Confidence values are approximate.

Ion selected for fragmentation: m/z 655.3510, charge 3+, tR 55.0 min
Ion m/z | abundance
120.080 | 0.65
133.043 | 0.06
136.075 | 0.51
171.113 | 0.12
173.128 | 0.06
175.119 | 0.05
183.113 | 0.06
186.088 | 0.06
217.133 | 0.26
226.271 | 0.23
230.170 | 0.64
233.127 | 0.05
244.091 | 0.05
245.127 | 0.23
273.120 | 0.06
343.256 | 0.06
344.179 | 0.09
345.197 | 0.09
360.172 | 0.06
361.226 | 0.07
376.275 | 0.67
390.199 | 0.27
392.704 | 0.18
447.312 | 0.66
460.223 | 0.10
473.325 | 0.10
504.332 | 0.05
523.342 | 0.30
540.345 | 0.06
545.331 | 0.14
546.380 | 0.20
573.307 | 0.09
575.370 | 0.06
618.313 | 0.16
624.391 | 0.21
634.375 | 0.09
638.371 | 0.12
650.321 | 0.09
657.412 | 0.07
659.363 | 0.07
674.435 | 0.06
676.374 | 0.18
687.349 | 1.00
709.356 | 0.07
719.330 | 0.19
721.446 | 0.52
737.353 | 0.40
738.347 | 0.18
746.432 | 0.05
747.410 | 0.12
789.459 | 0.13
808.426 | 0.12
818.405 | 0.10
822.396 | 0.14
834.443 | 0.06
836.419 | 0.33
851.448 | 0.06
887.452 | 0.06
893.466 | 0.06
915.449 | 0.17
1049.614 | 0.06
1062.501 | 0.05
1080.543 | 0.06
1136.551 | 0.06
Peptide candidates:
- (+229.16)-C(+57.02)PYSVPFYPTFK(+229.16): 0.99
Elemental formula: C90[13C]8H140N16[15N]2O22S; Theoretical neutral mass: 1963.0319 Da; Error: -0.4 ppm; Matched intensity: 48%; Bond coverage: 9 of 11; Observed mass: 1963.031 Da; Residues the ladder does not order: P2-Y3, P6-F7
Fragment matches: [(376.275, "y1"), (120.080, "immonium F"), (230.170, "whole tag"), (721.446, "y4"), (136.075, "immonium Y"), (737.353, "b4"), (836.419, "b5"), (523.342, "y2"), (390.199, "b1"), (624.391, "y3"), (719.330, "b4-H2O"), (915.449, "b6-H2O"), (808.426, "a5"), (818.405, "b5-H2O"), (650.321, "b3"), (709.356, "a4"), (361.226, "y4²⁺"), (1080.543, "b7"), (133.043, "immonium C(cam)")]

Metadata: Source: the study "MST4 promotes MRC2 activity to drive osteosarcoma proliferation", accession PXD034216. Sample source (organism): Homo sapiens. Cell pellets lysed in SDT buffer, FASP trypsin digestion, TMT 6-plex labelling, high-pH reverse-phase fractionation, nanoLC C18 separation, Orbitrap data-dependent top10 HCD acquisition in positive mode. Enzyme: trypsin. Tandem mass spectra were obtained on Orbitrap Fusion by means of HCD fragmentation.